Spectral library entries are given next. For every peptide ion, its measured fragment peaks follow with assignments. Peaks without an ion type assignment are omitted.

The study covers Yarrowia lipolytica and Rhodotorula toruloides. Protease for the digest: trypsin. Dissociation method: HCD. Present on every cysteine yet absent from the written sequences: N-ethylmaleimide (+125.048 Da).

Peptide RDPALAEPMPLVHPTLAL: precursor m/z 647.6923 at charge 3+
110.070 (4) <imm. H>
132.101 (6) <y1>
185.127 (3) <y2-H2O>
201.086 (7) <internal-AE>
201.105 (12) <internal-PM-CO>
203.138 (5) <y2>
229.099 (10) <internal-PM>
235.117 (3) <internal-HP>
312.676 (5) <b6^2+>
377.197 (9) <b7^2+>
425.725 (11) <b8^2+>
440.226 (7) <b4>
447.269 (8) <internal-PLVH>
480.797 (13) <y9^2+>
514.323 (4) <y5>
553.308 (22) <b5>
594.847 (12) <y11^2+>
596.347 (5) <a6>
624.346 (31) <b6>
651.385 (6) <y6>
675.366 (4) <internal-PMPLVH>
725.393 (9) <a7>
753.388 (100) <b7>
905.496 (9) <b17^2+>
953.491 (5) <a9>
960.587 (71) <y9>
981.484 (26) <b9>
1188.675 (22) <y11>
Probability correct: 99%

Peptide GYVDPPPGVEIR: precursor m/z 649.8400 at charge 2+
136.075 (10) <imm. Y>
167.117 (1) <internal-PP-CO>
175.118 (2) <y1>
193.096 (31) <a2>
195.112 (2) <internal-PP>
215.102 (2) <internal-VD>
221.091 (23) <b2>
288.203 (4) <y2>
320.160 (7) <b3>
335.697 (5) <y6^2+>
384.224 (26) <y7^2+>
432.751 (76) <y8^2+>
435.190 (3) <b4>
490.266 (4) <y9^2+>
532.239 (3) <b5>
670.393 (13) <y6>
767.446 (26) <y7>
864.499 (100) <y8>
979.524 (10) <y9>
Probability correct: 99%